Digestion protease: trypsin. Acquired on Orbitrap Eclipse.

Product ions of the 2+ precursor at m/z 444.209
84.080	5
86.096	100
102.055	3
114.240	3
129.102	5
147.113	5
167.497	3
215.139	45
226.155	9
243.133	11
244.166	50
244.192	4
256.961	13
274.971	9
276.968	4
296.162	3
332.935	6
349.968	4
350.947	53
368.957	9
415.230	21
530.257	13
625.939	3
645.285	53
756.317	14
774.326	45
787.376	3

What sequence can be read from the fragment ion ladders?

Charge 2+ and m/z 444.209 put the neutral mass of the precursor at 886.403 Da.

y series, C-terminal residue first, counted from water plus a proton (19.018):
y1 147.113: +128.095 = K
y2 244.166: +97.053 = P
y4 415.230: +171.064 = a mass that would fit G + N
y5 530.257: +115.027 = D
y6 645.285: +115.028 = D
y7 774.326: +129.041 = E
MH+ exceeds the last y ion by 113.08, corresponding to L/I

Result: LEDD{171.064}PK, incomplete where a mass is shown. Mass does not tell L from I, so L stands for either.

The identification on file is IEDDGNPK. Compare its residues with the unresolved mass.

GN weighs 171.064, for the gap of 171.064.
The whole peptide comes to 886.403 Da, against 886.403 measured.

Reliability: 99%
Annotation: 147.113 (y1); 244.166 (y2); 415.230 (y4); 530.257 (y5); 645.285 (y6); 774.326 (y7); 243.133 (b2); 129.102 (y1-18); 226.155 (y2-18); 756.317 (y7-18); 215.139 (a2); 84.080 (K-17 immonium); 86.096 (L/I immonium); 102.055 (E immonium)